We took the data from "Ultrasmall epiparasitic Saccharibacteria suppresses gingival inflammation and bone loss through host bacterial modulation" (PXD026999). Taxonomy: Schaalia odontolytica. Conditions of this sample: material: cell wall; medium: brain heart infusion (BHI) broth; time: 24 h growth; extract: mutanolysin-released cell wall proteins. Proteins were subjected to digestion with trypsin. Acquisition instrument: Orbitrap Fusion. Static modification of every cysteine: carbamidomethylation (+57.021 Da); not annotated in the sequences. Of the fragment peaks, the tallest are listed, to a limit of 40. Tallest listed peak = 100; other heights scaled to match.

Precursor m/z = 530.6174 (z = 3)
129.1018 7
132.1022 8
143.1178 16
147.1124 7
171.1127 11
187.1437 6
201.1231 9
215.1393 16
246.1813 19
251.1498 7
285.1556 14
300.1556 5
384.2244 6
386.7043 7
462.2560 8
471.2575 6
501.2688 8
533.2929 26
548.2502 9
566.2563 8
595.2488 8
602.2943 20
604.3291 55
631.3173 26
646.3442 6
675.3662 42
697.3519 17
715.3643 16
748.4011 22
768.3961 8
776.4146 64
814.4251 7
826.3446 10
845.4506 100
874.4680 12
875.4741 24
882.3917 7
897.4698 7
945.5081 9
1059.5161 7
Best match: IGASVASEVTAAATDVK - 99%
Modifications: none
Intensity explained: 46%
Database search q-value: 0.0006
Protein: Phosphoenolpyruvate carboxykinase [GTP] (pckG, A0A6N2S620)
Location: 441-457
Organism: Schaalia odontolytica
Observed mass: 1588.830 Da
Order not shown by the fragments: I1-G2, A3-E8, T14-D15
Peak identities: y8 (776.4146) | y6 (604.3291) | y7 (675.3662) | y5 (533.2929) | y2 (246.1813) | b8-18 (697.3519) | b8 (715.3643) | a2 (143.1178) | b2 (171.1127) | internal VT (201.1231) | y4 (462.2560) | b10-18 (897.4698) | y1 (147.1124) | b9 (814.4251) | y1-18 (129.1018)